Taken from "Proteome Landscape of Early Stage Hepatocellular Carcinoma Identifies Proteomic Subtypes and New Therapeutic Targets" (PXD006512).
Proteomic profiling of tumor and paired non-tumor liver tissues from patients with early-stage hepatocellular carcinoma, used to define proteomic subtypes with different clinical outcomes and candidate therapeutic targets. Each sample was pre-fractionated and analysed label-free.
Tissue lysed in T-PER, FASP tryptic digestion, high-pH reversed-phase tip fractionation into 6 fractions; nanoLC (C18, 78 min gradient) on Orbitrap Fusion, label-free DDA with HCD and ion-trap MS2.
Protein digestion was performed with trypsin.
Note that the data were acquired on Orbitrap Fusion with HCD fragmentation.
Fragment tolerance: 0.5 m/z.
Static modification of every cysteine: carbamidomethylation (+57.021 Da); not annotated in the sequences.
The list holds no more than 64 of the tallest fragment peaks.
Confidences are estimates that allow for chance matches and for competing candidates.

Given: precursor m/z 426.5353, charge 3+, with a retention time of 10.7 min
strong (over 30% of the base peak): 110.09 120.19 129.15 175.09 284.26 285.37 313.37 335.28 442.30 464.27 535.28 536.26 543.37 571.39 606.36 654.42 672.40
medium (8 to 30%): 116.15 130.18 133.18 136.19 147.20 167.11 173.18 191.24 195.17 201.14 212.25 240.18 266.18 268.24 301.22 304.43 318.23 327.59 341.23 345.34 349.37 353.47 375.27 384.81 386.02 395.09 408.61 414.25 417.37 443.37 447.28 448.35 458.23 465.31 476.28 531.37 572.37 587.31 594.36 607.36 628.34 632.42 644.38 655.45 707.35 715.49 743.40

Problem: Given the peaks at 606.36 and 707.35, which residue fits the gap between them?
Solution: For a gap of 100.99, the match is threonine (T), with residue mass 101.05.

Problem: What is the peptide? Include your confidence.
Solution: RGVEETAAECR (99%)

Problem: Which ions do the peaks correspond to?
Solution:
535.28,y4
442.30,b4
335.28,y2
571.39,b5
606.36,y5
464.27,y3
175.09,y1
129.15,a1
313.37,b3
672.40,b6
536.26,y4 isotope
318.23,y2-NH3
707.35,y6
607.36,y5 isotope
443.37,b4 isotope
572.37,b5 isotope
743.40,b7
465.31,y3 isotope

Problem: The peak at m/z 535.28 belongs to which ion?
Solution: The peak at m/z 535.28 belongs to y4, i.e. the last 4 residues (AECR), charge 1+.

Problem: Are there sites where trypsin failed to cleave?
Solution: It contains 1, located after R1.

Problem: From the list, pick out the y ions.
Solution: y1, y2, y3, y4, y5 and y6.